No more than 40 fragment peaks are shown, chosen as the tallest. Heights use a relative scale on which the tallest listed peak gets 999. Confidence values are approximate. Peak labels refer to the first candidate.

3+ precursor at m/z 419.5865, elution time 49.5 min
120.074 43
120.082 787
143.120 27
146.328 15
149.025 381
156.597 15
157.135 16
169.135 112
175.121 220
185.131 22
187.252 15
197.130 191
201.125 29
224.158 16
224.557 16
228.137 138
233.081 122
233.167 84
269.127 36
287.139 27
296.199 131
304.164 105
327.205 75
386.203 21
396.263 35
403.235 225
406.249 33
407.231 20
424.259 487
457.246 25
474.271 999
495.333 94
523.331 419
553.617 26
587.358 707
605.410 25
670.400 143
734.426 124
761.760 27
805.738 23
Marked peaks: imm(F) at 120.082 | internal IA-CO at 157.135 | a2 at 169.135 | y1 at 175.121 | internal IA at 185.131 | b2 at 197.130 | internal VQ at 228.137 | y2-NH3 at 287.139 | b3 at 296.199 | y2 at 304.164 | internal VVQ at 327.205 | y3-NH3 at 386.203 | a4 at 396.263 | y3 at 403.235 | b4-H2O at 406.249 | b4-NH3 at 407.231 | b4 at 424.259 | y4-NH3 at 457.246 | y4 at 474.271 | a5 at 495.333 | b5 at 523.331 | y5 at 587.358 | b6 at 670.400 | y6 at 734.426
ID: PVVQVFIAVER
Confidence: 0.99
Modified residues: none
Elemental formula: C59H97N15O15
Calculated mass: 1255.7289 Da
Error: +7.0 ppm
Cleavages seen: 9 of 10
Protein match: SLAM family member 8 (SLAMF8, Q9P0V8)
Location: 128-138
Species: Homo sapiens

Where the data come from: The biological source of the sample is Homo sapiens. Proteins were digested with trypsin. Fragmentation was done with HCD.